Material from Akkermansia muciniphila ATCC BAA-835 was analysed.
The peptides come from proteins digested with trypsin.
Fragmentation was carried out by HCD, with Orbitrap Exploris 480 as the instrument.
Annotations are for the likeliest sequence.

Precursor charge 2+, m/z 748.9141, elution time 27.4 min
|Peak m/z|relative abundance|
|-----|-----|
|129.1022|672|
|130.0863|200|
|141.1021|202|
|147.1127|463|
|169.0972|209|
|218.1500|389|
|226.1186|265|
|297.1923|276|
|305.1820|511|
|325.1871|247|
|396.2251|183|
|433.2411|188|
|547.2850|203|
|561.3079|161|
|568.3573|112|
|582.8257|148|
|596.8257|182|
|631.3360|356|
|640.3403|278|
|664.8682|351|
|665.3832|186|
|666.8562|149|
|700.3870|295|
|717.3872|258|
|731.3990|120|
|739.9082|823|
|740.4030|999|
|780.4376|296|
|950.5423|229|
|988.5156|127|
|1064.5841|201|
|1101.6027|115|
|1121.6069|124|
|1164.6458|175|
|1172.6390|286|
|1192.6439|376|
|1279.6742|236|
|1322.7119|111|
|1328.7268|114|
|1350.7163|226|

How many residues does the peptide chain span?
Peptide length = 16 residues.

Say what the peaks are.
y1 +K = 147.11, y2 +A = 218.15, y3 +S = 305.18, y5 +GA = 433.24, y6 +N = 547.29, y8 +GI = 717.39, y10 +RD = 988.52, y11 +I = 1101.60, y12 +A = 1172.64, y14 +GV = 1328.73, y14++ = 664.87, y15++ +A = 700.39, b2 +PA = 169.10, b3 +G = 226.12, b4 +V = 325.19, b5 +A = 396.23, b8 +IRD = 780.44, b10 +GI = 950.54, b11 +N = 1064.58, b12 +G = 1121.61, b12++ = 561.31, b13 +A = 1192.64, b13++ = 596.83, b14 +S = 1279.67, b14++ = 640.34, b15 +A = 1350.72, y1-H2O = 129.10, y1-NH3 = 130.09, b14-H2O++ = 631.34, b15-H2O++ = 666.86, a2 = 141.10, a4 = 297.19, a13 = 1164.65, a15 = 1322.71, precursor-H2O++ = 739.91, precursor-NH3++ = 740.40

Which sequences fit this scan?
PAGVAIRDGINGASAK
ID confidence: very high, 99%

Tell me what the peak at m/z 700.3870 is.
Peak at m/z 700.3870, assigned y15++: the last 15 residues (AGVAIRDGINGASAK), charge 2+.